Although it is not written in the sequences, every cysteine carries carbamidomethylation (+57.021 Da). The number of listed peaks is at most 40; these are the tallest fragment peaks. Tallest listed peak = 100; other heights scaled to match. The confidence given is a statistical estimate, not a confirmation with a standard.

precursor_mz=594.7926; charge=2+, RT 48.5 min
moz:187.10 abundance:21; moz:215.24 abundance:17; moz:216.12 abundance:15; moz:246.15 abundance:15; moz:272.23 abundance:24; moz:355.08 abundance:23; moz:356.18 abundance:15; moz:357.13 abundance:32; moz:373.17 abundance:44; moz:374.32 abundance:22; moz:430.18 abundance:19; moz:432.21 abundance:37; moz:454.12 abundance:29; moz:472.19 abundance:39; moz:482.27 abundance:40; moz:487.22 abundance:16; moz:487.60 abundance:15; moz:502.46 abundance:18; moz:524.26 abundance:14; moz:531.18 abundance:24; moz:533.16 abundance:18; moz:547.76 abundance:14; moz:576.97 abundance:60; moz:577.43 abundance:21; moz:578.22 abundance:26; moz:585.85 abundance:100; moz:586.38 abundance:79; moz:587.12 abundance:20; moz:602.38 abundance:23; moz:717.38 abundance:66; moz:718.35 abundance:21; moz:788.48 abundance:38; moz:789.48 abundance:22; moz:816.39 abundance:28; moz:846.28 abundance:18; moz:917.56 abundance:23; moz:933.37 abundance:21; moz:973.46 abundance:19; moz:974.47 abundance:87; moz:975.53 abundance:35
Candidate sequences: {"AALSDEAVDAAR": 0.90, "AALSEDAVDAAR": 0.05}
These differ by one swap of neighbours.
Modified residues: none | Monoisotopic mass: 1187.5782 Da | Mass error: -6.4 ppm | Explained intensity: 23% | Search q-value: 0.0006 | Protein: Myosin motor domain-containing protein (AB1Y20_011337, A0AB34INK7) | Neutral mass: 1187.571 Da | Residues whose order the peaks leave open: A1-L3, D5-E6, D9-A10, A11-R12
Fragment assignments for the leading candidate:
  585.85 p-H2O^2+
  432.21 y4
  531.18 y5
  602.38 y6
  933.37 y9
  587.12 b6
  430.18 a5
  846.28 y8
  246.15 y2

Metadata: Sample from Prymnesium parvum. Experimental condition: strain: 12B1; material: lyophilized cell pellet; extract: tryptic peptides (urea/SDS lysate). The digest was prepared with trypsin. Tandem mass spectra were obtained on Orbitrap Fusion by means of CID fragmentation. Low-resolution MS/MS; allow 0.5 m/z on fragment masses.